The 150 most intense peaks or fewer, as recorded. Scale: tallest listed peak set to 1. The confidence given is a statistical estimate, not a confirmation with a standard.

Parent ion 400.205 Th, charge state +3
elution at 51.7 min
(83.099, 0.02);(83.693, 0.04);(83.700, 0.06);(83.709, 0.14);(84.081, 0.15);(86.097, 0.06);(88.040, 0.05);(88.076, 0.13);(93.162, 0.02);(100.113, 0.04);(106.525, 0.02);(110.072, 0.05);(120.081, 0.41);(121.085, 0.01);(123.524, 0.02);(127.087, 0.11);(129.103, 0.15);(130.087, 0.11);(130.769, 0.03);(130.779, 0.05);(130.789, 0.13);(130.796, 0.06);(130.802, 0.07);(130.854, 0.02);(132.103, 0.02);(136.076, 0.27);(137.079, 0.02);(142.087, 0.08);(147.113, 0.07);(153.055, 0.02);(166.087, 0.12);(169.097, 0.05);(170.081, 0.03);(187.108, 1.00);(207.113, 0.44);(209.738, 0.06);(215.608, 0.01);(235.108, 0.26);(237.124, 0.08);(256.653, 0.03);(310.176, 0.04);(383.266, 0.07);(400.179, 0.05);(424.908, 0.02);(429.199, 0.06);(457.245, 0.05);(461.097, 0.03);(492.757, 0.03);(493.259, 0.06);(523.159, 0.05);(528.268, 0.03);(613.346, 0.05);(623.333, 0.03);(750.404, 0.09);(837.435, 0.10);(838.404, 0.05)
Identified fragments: 147.113: y1 +K | 310.176: y2 +Y | 457.245: y3 +F | 613.346: y4 +R | 750.404: y5 +H | 837.435: y6 +S | 492.757: y7++ +F | 129.103: y1-H2O | 130.087: y1-NH3 | 88.040: a1 | 187.108: a2 | 207.113: int. FS-CO | 235.108: int. FS | 528.268: int. FSHR | 84.081: imm(K-NH3) | 110.072: imm(H) | 120.081: imm(F) | 136.076: imm(Y) | 121.085: imm(F) isotope | 137.079: imm(Y) isotope
Assignment: DVFSHRFYK
Confidence in the match: 0.99
Calculated mass: 1197.5931 Da | Share of listed intensity explained: 63% | Bonds covered: 7 of 8 | From protein: Ubiquitin carboxyl-terminal hydrolase 11 (USP11, P51784) | Protein positions: 544-552 | Taxon: Homo sapiens | Measured neutral mass: 1197.593 Da | Residues the ladder does not order: D1-V2

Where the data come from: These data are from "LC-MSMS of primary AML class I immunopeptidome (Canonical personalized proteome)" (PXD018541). Origin (species): Homo sapiens. Which protease was used? None; the peptides were measured undigested. What were the spectra measured on? Q Exactive HF.